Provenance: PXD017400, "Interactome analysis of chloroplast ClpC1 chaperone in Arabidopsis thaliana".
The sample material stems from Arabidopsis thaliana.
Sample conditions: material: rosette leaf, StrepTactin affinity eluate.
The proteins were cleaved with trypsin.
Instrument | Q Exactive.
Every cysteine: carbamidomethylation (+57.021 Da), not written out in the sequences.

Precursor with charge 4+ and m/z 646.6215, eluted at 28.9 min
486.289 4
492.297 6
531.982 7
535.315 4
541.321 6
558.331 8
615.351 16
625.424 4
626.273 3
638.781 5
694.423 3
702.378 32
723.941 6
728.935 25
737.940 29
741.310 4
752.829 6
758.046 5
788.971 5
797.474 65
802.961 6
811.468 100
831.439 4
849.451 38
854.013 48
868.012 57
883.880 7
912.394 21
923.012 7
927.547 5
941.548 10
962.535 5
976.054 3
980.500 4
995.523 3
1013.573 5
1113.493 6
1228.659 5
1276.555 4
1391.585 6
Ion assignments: 492.297 is b14 3+, 541.321 is b15 3+, 558.331 is y6, 615.351 is y7, 625.424 is b6, 694.423 is b13 2+, 702.378 is y8, 728.935 is b14-H2O 2+, 737.940 is b14 2+, 802.961 is b15-NH3 2+, 811.468 is b15 2+, 831.439 is y9-H2O, 849.451 is y9, 868.012 is b16 2+, 923.012 is y18 2+, 941.548 is b17 2+, 962.535 is y10, 976.054 is b18-H2O 2+, 1013.573 is b19 2+
Candidate sequences:
1. ARVGLKNPNRPIASFIFSGPTGVGK, 90%
Modifications: none
Monoisotopic mass: 2582.4445 Da
Precursor error: +4.8 ppm
Share of listed intensity explained: 62%
Bonds covered: 9 of 24
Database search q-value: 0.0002
Residues the ladder does not order: A1-K6, P8-A13, P20-K25